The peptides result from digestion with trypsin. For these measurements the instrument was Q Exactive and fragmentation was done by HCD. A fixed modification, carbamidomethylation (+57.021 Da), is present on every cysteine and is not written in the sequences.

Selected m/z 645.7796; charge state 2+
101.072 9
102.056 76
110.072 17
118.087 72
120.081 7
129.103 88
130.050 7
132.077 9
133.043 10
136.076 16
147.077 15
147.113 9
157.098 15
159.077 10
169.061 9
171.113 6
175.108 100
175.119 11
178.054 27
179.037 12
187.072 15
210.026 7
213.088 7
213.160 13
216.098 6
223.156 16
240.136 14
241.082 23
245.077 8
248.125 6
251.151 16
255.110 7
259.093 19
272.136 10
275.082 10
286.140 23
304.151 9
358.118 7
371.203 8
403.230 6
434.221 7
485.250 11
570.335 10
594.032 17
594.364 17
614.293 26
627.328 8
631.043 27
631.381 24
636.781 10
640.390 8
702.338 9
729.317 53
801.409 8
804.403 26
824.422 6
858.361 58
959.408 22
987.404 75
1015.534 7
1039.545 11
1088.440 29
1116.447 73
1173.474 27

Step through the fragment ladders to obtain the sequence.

Neutral precursor mass: 1289.545 Da, from m/z 645.7796 at charge 2+.

y series from the C-terminal end, starting value H2O + H+ (19.018):
y1 118.087: +99.069 = V
y2 175.108: +57.021 = G
y3 304.151: +129.043 = E
Between the last y ion and the whole peptide (MH+): 986.40 = an unassigned stretch

We read the b series from the N-terminus, starting from a proton (1.007):
b2 272.136: +271.129 = possibly D + R
b3 371.203: +99.067 = V
b4 485.250: +114.047 = N
b5 614.293: +129.043 = E
b6 729.317: +115.024 = D
b7 858.361: +129.044 = E
b8 987.404: +129.043 = E
b9 1116.447: +129.043 = E
b10 1173.474: +57.027 = G
Last b ion to whole peptide (MH+, less water): 99.07 = V

Result: [271.129 Da]VNEDEEEGV, incomplete where a mass is shown.

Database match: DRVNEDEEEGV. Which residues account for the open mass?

271.129 Da is DR, whose residues add up to 271.128.
Total: 1289.537 Da calculated, 1289.545 Da from the precursor.

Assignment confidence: near certain
Peak assignments:
mz,ion
175.108,y2
102.056,immonium E
987.404,b8
1116.447,b9
118.087,y1
858.361,b7
729.317,b6
1173.474,b10
614.293,b5
241.082,int EE-18
286.140,y3-18
959.408,a8
259.093,int EE
157.098,y2-18
187.072,int EG
485.250,b4
272.136,b2
159.077,int EG-28
304.151,y3
169.061,int EG-18
245.077,int ED
371.203,b3
255.110,b2-17